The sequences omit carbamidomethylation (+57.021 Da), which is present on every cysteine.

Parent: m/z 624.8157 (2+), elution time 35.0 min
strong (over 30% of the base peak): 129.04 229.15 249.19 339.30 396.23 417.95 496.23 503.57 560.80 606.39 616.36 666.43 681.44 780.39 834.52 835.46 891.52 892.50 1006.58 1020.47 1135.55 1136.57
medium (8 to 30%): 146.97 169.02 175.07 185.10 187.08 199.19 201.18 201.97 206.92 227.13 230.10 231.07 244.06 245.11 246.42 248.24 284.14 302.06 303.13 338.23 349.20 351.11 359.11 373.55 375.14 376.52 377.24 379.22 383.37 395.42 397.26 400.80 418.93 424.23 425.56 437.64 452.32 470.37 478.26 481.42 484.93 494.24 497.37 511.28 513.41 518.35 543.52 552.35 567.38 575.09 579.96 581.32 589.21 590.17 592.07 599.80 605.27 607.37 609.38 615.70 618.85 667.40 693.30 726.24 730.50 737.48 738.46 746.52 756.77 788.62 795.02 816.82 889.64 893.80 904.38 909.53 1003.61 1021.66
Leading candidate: IDEGPAGISYAR
Posterior probability: 0.99
Competing matches: n/a
Mods: none
Molecular formula: C54H85N15O19
Calculated mass: 1247.6146 Da
Matched intensity: 34%
Cleavages seen: 9 of 11
Labelled peaks: 175.07 [y1], 496.23 [y4], 609.38 [y5], 666.43 [y6], 737.48 [y7], 834.52 [y8], 417.95 [y8(2+)], 891.52 [y9], 1020.47 [y10], 1135.55 [y11], 229.15 [b2], 478.26 [y4-H2O], 494.24 [b5-H2O], 201.18 [a2], 667.40 [y6 isotope], 835.46 [y8 isotope], 892.50 [y9 isotope], 1021.66 [y10 isotope], 1136.57 [y11 isotope]

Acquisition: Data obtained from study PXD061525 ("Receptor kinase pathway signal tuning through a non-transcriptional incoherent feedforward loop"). Sample organism: Arabidopsis thaliana. Conditions of this sample: treatment: CLE45 peptide; material: roots; dose: 20 nM; time: 3 h treatment; extract: anti-GFP immunoprecipitate, gel lane 15-250 kDa. For digestion, trypsin was used. These spectra were measured on Orbitrap Fusion. MS2 resolution: low (0.5 m/z tolerance).